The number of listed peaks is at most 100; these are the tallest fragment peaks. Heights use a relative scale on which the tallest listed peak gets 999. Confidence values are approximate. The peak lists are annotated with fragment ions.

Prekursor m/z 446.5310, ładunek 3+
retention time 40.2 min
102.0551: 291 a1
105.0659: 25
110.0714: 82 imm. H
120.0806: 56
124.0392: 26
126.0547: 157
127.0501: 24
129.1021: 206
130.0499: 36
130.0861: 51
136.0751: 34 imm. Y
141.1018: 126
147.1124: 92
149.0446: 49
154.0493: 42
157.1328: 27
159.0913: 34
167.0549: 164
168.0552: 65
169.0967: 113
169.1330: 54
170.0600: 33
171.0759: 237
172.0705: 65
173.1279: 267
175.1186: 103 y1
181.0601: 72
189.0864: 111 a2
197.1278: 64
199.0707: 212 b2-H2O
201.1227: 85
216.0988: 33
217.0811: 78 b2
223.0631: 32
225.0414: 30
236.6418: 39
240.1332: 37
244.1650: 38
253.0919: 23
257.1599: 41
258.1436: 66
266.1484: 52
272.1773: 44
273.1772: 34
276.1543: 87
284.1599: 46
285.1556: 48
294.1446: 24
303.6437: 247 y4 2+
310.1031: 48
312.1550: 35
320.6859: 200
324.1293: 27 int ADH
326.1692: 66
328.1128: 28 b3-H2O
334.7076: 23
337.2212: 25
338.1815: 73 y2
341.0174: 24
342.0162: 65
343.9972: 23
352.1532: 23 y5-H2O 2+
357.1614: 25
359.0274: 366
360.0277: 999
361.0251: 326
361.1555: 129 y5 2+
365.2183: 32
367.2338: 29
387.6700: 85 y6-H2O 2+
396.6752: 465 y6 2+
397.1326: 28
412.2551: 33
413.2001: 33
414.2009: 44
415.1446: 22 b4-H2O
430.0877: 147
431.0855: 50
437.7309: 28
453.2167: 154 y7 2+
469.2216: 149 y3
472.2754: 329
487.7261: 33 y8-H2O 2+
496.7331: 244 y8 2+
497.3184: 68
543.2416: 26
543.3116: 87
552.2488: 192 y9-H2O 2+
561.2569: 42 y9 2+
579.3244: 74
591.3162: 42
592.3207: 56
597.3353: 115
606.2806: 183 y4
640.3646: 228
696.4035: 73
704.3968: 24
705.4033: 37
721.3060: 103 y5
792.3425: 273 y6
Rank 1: ESESIADHMYR
Conf.: confident
PTMs: none
Cleavages seen: 9 of 10
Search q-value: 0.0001
Precursor neutral mass: 1336.571 Da
Order not shown by the fragments: E1-S2
Further peaks fit a co-eluting peptide: GNIKPSVPAPVEK (3+, m/z 445.93): y1 147.1124, b2 172.0705, y2 276.1543, b3 285.1556, y4 472.2754, y5 543.3116, b6 597.3353, y6 640.3646, b7 696.4035

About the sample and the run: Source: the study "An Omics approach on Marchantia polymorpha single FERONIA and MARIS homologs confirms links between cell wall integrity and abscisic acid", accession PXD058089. Organism of origin: Marchantia polymorpha. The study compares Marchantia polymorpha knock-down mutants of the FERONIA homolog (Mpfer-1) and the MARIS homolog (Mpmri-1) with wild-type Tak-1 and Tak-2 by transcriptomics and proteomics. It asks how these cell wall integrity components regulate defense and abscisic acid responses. Sample details: run type: fraction series; material: thallus with rhizoids; pooled conditions: Tak-1, Tak-2, Mpfer-1, Mpmri-1; extract: strong cation exchange fractionation; fraction: SCX fraction 7. The protein sample was treated with trypsin for digestion. The peptide ions were fragmented by HCD; the mass spectrometer was Q Exactive Plus.